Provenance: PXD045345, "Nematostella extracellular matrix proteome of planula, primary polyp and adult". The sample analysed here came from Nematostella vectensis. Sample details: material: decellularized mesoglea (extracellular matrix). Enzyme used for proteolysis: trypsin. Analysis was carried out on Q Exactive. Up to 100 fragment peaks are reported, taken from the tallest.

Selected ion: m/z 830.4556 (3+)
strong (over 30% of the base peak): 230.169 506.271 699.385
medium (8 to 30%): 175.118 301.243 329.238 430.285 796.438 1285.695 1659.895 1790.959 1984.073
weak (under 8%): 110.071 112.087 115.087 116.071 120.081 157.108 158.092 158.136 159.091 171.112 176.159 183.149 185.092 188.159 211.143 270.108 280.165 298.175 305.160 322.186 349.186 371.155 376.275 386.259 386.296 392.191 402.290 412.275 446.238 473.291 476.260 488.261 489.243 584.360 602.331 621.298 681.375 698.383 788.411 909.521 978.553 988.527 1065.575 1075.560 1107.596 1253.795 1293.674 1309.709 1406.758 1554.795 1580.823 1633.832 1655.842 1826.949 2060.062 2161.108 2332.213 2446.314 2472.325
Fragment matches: 112.09 imm. R-NH3, 120.08 imm. F, 157.11 y1-H2O, 158.09 y1-NH3, 159.09 imm. W, 175.12 y1, 183.15 int PL-CO, 185.09 int PS, 211.14 int PL, 230.17 cleaved tag, 270.11 int PGD, 280.17 int PLS-H2O, 298.18 int PLS, 301.24 a1, 305.16 y2-NH3, 322.19 y2, 329.24 b1, 371.16 int TPGD, 392.19 y3-NH3, 402.29 a2, 412.28 b2-H2O, 430.29 b2, 473.29 int K[TMT6plex]D, 488.26 y4-H2O, 489.24 y4-NH3, 506.27 y4, 584.36 b4, 602.33 int EK[TMT6plex]D, 621.30 y5, 681.38 b5-H2O, 699.39 b5, 788.41 int WEK[TMT6plex]D, 796.44 b6, 909.52 b7, 978.55 y6, 1065.58 b9-H2O, 1107.60 y7, 1293.67 y8, 1406.76 y9, 1580.82 y11, 1790.96 y13, 1984.07 b14, 2060.06 y16, 2161.11 y17
Leading candidate: [TMT6plex]-VTPGDPLSSLWEK[TMT6plex]DPSFR, probability 99%
PTMs: a TMT 6/10/11-plex tag on the N-terminus and a TMT 6/10/11-plex tag on K13; Molecular formula: C108[13C]8H179N25[15N]2O33; Calculated monoisotopic mass: 2488.3368 Da; Share of listed intensity explained: 83%; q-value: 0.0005; Protein match: Death domain-containing protein (NEMVEDRAFT_v1g237924, A7RFT1); Position in protein: 294-311; Organism: Nematostella vectensis; Precursor neutral mass: 2488.345 Da